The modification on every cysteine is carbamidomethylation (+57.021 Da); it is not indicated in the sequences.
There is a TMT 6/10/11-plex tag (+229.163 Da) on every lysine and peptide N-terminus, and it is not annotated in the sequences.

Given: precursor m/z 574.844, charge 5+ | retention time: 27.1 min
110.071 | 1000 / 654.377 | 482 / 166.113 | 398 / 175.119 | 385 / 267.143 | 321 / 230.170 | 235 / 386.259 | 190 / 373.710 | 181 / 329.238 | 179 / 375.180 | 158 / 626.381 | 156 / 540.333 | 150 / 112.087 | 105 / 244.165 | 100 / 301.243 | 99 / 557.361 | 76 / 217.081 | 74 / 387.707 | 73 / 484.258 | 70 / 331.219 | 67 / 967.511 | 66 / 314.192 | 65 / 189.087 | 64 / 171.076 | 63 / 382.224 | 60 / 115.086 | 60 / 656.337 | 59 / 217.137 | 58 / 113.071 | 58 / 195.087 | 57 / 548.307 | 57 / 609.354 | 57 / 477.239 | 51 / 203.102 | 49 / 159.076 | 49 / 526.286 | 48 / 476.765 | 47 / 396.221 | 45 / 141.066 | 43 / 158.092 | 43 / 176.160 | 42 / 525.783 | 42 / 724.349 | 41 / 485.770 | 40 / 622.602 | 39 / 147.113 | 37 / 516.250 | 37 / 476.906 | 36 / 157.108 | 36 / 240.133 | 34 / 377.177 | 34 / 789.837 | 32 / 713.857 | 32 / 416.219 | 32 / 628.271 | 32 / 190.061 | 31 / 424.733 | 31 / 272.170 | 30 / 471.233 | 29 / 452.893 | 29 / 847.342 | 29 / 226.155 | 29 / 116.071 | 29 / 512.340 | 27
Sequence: VGPGNHGTEGS(+79.97)GGERHS(+79.97)DTDSDRR via the M+1 peak (40%); alternatively VGPGNHGT(+79.97)EGSGGERHS(+79.97)DTDSDRR via the M+1 peak (25%); alternatively VGPGNHGT(+79.97)EGS(+79.97)GGERHSDTDSDRR via the M+1 peak (15%)
Same sequence; the site is what is uncertain.
Protein's organism: Homo sapiens
Precursor neutral mass: 2869.184 Da (M+1 peak)
Fragment annotation (top candidate): 175.12: y1 +R, 331.22: y2 +R, 166.11: y2 2+, 267.14: y4 2+ +SD, 375.18: y6 2+ +TD, 329.24: b1 +V, 386.26: b2 +G, 540.33: b4 +PG, 654.38: b5 +N, 396.22: b6 2+ +H, 424.73: b7 2+ +G, 157.11: y1-H2O, 158.09: y1-NH3, 314.19: y2-NH3, 516.25: y4-NH3, 387.71: b6-NH3 2+, 416.22: b7-NH3 2+, 301.24: a1, 512.34: a4, 626.38: a5, 141.07: int GT-H2O, 159.08: int GT, 189.09: int DT-CO, 195.09: int HG, 217.08: int DT, 110.07: imm H, 112.09: imm R-NH3, 230.17: intact tag

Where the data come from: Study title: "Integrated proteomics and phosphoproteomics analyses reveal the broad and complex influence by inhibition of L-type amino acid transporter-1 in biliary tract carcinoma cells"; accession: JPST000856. The sample material stems from Homo sapiens. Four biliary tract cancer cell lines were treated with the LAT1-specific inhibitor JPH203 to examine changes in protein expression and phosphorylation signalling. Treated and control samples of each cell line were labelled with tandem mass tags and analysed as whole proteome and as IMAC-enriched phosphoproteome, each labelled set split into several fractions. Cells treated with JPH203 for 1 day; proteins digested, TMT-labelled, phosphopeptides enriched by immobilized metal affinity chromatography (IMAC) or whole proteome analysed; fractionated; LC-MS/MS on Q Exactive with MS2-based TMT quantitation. Sample conditions: strain: KKU-100; material: biliary tract cancer cells; extract: IMAC phosphopeptide enrichment. Digestion of the proteins employed trypsin. Instrument used: Q Exactive.